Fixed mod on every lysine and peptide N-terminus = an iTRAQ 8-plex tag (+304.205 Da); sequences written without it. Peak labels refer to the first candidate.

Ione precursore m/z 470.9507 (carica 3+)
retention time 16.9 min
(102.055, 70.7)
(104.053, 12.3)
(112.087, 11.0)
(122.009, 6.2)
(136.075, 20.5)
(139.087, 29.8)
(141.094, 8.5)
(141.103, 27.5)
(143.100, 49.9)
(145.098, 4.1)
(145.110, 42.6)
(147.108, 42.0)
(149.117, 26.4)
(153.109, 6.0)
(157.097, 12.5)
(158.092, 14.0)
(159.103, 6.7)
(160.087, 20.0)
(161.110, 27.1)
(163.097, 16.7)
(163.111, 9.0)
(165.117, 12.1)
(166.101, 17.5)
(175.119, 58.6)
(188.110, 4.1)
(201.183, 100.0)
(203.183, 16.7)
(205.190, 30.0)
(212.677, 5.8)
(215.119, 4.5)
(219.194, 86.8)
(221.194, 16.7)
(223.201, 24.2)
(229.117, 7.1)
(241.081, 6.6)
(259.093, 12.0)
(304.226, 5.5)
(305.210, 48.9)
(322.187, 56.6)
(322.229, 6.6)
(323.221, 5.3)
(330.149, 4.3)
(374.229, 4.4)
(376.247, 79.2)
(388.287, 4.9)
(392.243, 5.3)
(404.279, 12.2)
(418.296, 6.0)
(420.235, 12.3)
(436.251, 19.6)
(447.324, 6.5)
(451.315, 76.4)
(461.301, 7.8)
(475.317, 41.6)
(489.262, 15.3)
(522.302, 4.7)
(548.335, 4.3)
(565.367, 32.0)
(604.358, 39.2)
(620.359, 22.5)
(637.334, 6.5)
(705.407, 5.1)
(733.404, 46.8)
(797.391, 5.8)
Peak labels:
| m/z | ion |
|---|---|
| 451.32 | y1 |
| 565.37 | y2 |
| 376.25 | b1 |
| 475.32 | b2 |
| 604.36 | b3 |
| 733.40 | b4 |
| 548.34 | y2-NH3 |
| 447.32 | a2 |
| 705.41 | a4 |
| 102.06 | Imm-E |
| 305.21 | tag ion |
Call: AVEELNK - almost certain, 98%
Monoisotopic mass: 1409.8340 Da
Bonds covered: 6 of 6
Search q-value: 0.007
Observed mass: 1409.830 Da
Order taken from the database: none

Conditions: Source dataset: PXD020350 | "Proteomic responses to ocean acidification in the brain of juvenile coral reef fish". The biological material was derived from Acanthochromis polyacanthus. Conditions of this sample: material: whole brain; time: juvenile, 5 weeks old; extract: protein, tryptic peptides, SCX fractionated; mixed channels: control and elevated CO2 (short-term, long-term, inter-generational) for sensitive and tolerant parental phenotypes. Proteins were cut into peptides with trypsin. Instrument = Q Exactive HF.